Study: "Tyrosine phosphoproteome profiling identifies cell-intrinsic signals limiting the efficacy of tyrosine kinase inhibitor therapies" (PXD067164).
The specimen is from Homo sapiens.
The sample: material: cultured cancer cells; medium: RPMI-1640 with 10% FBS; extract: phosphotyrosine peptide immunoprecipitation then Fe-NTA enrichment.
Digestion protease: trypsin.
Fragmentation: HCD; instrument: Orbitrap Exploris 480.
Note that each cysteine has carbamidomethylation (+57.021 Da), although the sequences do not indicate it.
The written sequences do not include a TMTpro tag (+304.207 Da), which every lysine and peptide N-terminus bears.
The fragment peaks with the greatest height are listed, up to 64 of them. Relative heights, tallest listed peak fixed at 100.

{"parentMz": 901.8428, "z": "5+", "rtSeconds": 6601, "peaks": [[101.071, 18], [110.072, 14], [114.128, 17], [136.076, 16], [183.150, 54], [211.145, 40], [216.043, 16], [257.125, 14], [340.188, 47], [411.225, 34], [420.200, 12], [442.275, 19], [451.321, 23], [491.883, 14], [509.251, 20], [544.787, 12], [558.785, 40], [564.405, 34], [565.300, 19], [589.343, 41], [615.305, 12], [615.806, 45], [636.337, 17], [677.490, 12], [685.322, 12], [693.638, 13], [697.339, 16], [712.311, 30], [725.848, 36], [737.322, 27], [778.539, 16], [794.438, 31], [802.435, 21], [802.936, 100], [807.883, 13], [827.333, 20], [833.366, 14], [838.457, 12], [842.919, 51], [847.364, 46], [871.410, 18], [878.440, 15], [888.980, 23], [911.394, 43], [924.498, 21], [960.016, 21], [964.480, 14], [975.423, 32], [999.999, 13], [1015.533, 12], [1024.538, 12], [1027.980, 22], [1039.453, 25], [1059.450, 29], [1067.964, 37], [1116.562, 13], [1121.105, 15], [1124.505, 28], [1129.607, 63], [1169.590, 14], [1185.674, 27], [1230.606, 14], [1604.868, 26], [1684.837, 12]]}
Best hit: HFPCGNVNYGY[Phospho]QQQGLPLEAATAPGAGHYEDTILK
Conf.: fairly confident
Alternative assignments: HFPCGNVNY[Phospho]GYQQQGLPLEAATAPGAGHYEDTILK - doubtful
Same sequence; the site is what is uncertain.
PTMs: phosphorylation on Y11
Share of listed intensity explained: 72%
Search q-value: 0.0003
Protein: ALK tyrosine kinase receptor (ALK, Q9UM73)
Residues: 1576-1610
Taxon: Homo sapiens
Order taken from the database: P3-N6, P17-L18, P24-H28, Y29-D31
Assignments, taking the likeliest candidate:
  451.321 y1
  564.405 y2
  677.490 y3
  778.539 y4
  1185.674 y7
  1604.868 y12
  802.936 y12++
  838.457 y13++
  888.980 y14++
  924.498 y15++
  960.016 y16++
  1024.538 y17++
  1129.607 y19++
  442.275 b1
  589.343 b2
  509.251 b6++
  1116.562 b7
  558.785 b7++
  1230.606 b8
  615.806 b8++
  697.339 b9++
  725.848 b10++
  847.364 b11++
  911.394 b12++
  975.423 b13++
  1039.453 b14++
  1067.964 b15++
  1124.505 b16++
  1015.533 y17-H2O++
  1059.450 b15-NH3++
  183.150 internal LP-CO
  211.145 internal LP
  257.125 internal QQ
  340.188 internal PLE
  411.225 internal PLEA
  420.200 internal PGAGH
  101.071 immonium Q
  110.072 immonium H
  136.076 immonium Y
  216.043 immonium Y(ph)